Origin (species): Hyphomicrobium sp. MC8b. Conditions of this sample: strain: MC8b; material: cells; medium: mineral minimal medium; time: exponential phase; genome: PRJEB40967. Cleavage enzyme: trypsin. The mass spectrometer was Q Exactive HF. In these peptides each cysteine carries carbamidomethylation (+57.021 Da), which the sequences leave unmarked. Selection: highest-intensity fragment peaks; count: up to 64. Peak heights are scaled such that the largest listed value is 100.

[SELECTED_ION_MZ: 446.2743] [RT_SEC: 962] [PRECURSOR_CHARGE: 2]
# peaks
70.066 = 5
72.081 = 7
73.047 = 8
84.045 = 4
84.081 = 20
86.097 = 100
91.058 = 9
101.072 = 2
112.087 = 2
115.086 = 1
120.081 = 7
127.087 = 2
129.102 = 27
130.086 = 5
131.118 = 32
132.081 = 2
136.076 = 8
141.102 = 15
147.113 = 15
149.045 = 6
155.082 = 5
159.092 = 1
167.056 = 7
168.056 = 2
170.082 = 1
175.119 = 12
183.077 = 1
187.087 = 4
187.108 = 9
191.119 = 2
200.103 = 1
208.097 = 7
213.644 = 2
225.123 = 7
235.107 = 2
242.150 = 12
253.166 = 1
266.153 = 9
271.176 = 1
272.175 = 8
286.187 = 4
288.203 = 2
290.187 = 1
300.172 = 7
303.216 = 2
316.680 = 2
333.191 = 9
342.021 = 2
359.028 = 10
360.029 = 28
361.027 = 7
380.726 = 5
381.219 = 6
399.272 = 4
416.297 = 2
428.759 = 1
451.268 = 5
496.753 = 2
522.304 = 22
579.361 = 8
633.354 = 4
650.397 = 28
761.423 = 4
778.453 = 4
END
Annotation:
immonium Q-NH3 84.05
immonium K-NH3 84.08
immonium L/I 86.10
immonium Q 101.07
immonium R-NH3 112.09
y1-H2O 129.10
y1-NH3 130.09
immonium Y 136.08
y1 147.11
b2-NH3 225.12
b2 242.15
y2-NH3 286.19
y4++ 290.19
y2 303.22
y6-NH3++ 381.22
y3-NH3 399.27
y3 416.30
y4 579.36
y5 650.40
y6-NH3 761.42
y6 778.45
ID: LQAYLRK, probability 99%
Precursor mass error: +0.3 ppm
Matched intensity: 49%
Protein: DUF3126 domain-containing protein (HYPDE_30798, N0B2T0)
Protein positions: 11-17
Measured neutral mass: 890.534 Da
Order taken from the database: none